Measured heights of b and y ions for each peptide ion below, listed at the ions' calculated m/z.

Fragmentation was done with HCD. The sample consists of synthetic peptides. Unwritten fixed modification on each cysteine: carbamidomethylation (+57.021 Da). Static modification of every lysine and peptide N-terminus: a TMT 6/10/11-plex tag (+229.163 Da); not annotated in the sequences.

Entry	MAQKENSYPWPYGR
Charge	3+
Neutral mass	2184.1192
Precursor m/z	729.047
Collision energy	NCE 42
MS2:
- [175.119]=789 y1
- [232.140]=260 y2
- [361.211]=739 b1
- [395.204]=130 y3
- [432.248]=480 b2
- [459.286]=260 b4 2+
- [492.257]=999 y4
- [523.807]=280 b5 2+
- [560.306]=300 b3
- [580.829]=539 b6 2+
- [624.345]=659 b7 2+
- [678.336]=160 y5
- [705.876]=320 b8 2+
- [754.403]=50 b9 2+
- [775.389]=579 y6
- [813.417]=20 y11 2+
- [847.442]=20 b10 2+
- [912.965]=40 y13 2+
- [938.452]=120 y7
- [1025.484]=80 y8
- [1139.527]=110 y9
- [1160.650]=30 b6
- [1268.569]=80 y10

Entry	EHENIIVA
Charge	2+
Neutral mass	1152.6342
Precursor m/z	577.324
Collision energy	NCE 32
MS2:
- [189.123]=50 y2
- [370.182]=999 b4 2+
- [426.724]=829 b5 2+
- [483.266]=90 b6 2+
- [496.272]=30 b2
- [532.801]=10 b7 2+
- [625.314]=30 b3
- [739.357]=80 b4
- [852.441]=90 b5
- [965.525]=30 b6

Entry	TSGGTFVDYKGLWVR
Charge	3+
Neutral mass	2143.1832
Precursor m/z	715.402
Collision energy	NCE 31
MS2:
- [175.119]=240 y1
- [274.187]=30 y2
- [331.218]=70 b1
- [418.250]=30 b2
- [460.267]=30 y3
- [475.271]=20 b3
- [494.319]=20 y6 2+
- [575.850]=999 y7 2+
- [630.372]=60 y5
- [633.364]=120 y8 2+
- [757.916]=100 b10 2+
- [780.409]=80 b6
- [786.427]=110 b11 2+
- [835.467]=30 y12 2+
- [842.969]=200 b12 2+
- [863.978]=60 y13 2+
- [879.477]=40 b7
- [907.494]=170 y14 2+
- [936.009]=170 b13 2+
- [985.543]=280 b14 2+
- [1150.693]=30 y7
- [1265.720]=30 y8